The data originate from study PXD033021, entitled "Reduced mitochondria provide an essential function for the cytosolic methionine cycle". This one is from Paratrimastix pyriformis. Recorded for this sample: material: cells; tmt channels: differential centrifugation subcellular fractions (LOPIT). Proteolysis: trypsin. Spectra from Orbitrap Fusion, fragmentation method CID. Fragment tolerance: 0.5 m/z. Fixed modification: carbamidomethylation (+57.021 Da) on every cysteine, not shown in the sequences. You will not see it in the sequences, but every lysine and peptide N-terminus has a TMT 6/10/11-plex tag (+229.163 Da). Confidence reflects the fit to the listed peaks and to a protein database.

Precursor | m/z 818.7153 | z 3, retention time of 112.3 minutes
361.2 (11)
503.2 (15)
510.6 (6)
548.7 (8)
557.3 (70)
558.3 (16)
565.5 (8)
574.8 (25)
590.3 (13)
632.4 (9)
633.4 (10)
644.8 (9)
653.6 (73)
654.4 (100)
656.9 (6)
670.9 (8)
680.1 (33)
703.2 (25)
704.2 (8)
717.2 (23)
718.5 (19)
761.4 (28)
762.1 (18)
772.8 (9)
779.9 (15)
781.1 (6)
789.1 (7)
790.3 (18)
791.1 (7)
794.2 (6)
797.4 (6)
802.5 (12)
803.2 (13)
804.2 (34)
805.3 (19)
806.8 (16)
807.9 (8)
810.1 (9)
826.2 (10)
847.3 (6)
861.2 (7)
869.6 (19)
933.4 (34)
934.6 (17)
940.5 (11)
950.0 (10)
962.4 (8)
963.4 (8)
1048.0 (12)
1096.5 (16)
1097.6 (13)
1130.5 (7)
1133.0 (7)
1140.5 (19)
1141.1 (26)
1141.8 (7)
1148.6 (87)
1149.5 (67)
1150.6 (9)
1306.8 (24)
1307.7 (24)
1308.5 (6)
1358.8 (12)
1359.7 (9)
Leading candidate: Q[+0.9840]ACLSGDGEPLYESCPVWR - 99%
Elemental formula: C103[13C]4H161N26[15N]O35S2
Monoisotopic mass: 2453.1194 Da
Protein's organism: Paratrimastix pyriformis
Observed mass: 2453.124 Da
Order not fixed by the main ion series: Q1-C3, G8-E9, P10-L11, P16-V17
What each peak is:
361.2: y_2
557.3: y_4
558.3: y_4 isotope
574.8: b_9++
590.3: b_3
653.6: y_10++
670.9: b_11-H2O++
680.1: b_11++
703.2: b_4
704.2: b_4 isotope
717.2: y_5
761.4: b_12++
790.3: b_5
804.2: y_6 or y_13++
826.2: b_13++
847.3: b_6
869.6: b_14++
933.4: y_7
934.6: y_7 isotope
940.5: b_15-H2O++
962.4: b_7
1096.5: y_8
1097.6: y_8 isotope
1130.5: b_9-H2O
1140.5: b_18++
1148.6: b_9
1149.5: b_9 isotope
1306.8: y_10
1307.7: y_10 isotope